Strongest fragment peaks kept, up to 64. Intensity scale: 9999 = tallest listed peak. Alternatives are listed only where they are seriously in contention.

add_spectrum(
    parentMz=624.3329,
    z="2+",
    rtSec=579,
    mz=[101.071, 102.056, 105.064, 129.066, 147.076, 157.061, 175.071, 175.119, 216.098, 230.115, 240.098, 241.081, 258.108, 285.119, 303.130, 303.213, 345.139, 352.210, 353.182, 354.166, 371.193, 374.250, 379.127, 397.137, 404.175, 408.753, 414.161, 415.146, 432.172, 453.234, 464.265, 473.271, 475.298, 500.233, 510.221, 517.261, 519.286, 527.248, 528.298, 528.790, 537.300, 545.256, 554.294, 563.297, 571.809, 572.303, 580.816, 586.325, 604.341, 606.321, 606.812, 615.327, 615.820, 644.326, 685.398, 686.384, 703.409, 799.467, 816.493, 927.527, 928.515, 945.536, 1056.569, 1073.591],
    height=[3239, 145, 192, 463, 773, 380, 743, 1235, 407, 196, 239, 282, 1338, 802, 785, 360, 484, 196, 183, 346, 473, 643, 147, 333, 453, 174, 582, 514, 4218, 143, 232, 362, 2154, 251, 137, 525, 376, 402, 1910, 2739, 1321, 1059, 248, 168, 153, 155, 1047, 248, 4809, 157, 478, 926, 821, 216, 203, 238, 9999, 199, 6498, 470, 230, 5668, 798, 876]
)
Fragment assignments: y1 at 175.119, y2 at 303.213, y3 at 374.250, y4 at 475.298, y5 at 604.341, y6 at 703.409, y6^2+ at 352.210, y7 at 816.493, y7^2+ at 408.753, y8 at 945.536, y8^2+ at 473.271, y9 at 1073.591, y9^2+ at 537.300, y10^2+ at 580.816, b2 at 175.071, b3 at 303.130, b4 at 432.172, b5 at 545.256, b6 at 644.326, y5-H2O at 586.325, y6-H2O at 685.398, y6-NH3 at 686.384, y7-NH3 at 799.467, y8-H2O at 927.527, y8-NH3 at 928.515, y8-H2O^2+ at 464.265, y9-NH3 at 1056.569, y9-H2O^2+ at 528.298, y9-NH3^2+ at 528.790, y10-H2O^2+ at 571.809, y10-NH3^2+ at 572.303, b2-H2O at 157.061, b3-H2O at 285.119, b4-H2O at 414.161, b4-NH3 at 415.146, b5-H2O at 527.248, a2 at 147.076, a4 at 404.175, a5 at 517.261, prec-H2O^2+ at 615.327, prec-NH3^2+ at 615.820, int(SQ) at 216.098, int(QE-CO) at 230.115, int(QE-H2O) at 240.098, int(QE) at 258.108, int(SQE) at 345.139, int(QEI-H2O) at 353.182, int(QEI) at 371.193, Imm-Q at 101.071, Imm-E at 102.056
Peptide call: SSQEIVETAKR - very strong, 99%
Modifications: none
Intensity explained: 94%
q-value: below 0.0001
Protein's organism: Akkermansia muciniphila
Observed mass: 1246.651 Da
Residues the ladder does not order: none

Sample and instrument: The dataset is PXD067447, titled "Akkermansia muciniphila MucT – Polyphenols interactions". The sample was taken from Akkermansia muciniphila ATCC BAA-835. Digestion of the proteins employed trypsin. Note that the data were acquired on Orbitrap Exploris 480 with HCD fragmentation.